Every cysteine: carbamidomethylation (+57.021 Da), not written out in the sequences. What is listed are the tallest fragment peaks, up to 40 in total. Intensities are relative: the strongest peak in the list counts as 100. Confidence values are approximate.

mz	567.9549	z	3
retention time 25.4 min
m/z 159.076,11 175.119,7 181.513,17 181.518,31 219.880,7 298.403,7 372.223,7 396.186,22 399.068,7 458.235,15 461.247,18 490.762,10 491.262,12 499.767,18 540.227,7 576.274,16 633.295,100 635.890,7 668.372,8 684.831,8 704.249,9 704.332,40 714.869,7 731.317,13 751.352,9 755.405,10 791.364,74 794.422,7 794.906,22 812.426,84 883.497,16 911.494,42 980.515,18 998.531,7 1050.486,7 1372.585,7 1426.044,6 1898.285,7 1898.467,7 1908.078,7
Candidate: [Acetyl]-ASTRPLSGVSAGDQSAR
Confidence: 99%
Chemical formula: C68H116N24O27
Monoisotopic mass: 1700.8442 Da
Mass error: -0.8 ppm
Bond coverage: 11 of 16
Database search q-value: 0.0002
Protein: Uncharacterized protein (CHLRE_02g147750v5, A0A2K3E3S5)
Species: Chlamydomonas reinhardtii
Measured neutral mass: 1700.843 Da
Order not fixed by the main ion series: S2-R4, P5-L6, Q14-A16
Peak assignments: 175.119: y1, 461.247: y4, 576.274: y5, 633.295: y6, 704.332: y7, 791.364: y8, 396.186: y8^2, 794.906: y16^2, 458.235: b4, 668.372: b6, 755.405: b7, 812.426: b8, 911.494: b9, 998.531: b10, 499.767: b10^2, 794.422: b8-H2O, 980.515: b10-H2O, 490.762: b10-H2O^2, 883.497: a9, 159.076: internal SA, 491.262: b10-H2O^2 M+1

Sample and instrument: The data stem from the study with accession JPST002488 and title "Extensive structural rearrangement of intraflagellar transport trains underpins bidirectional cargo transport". Organism of origin: Chlamydomonas reinhardtii. The study determines the structure of retrograde intraflagellar transport trains in Chlamydomonas cilia using cryo-electron tomography and in situ cross-linking mass spectrometry. Cilia from a temperature-sensitive dynein-2 mutant, shifted to the restrictive temperature to enrich retrograde trains, were cross-linked with DSSO during deciliation. Size-exclusion fractions of the digest were analysed by LC-MS in two independent preparations. Experimental condition: strain: CC-4422 (dhc1b-3, mt+); genotype: dhc1b-3 temperature-sensitive dynein-2 heavy chain mutant; material: cilia; treatment: 34 °C for 10 hours, in situ DSSO cross-linking; medium: Tris-acetate-phosphate (TAP); extract: DSSO cross-linked peptides, size exclusion chromatography fraction; fraction: SEC C4. Peptides were produced with trypsin as the protease. The instrument was Orbitrap Eclipse.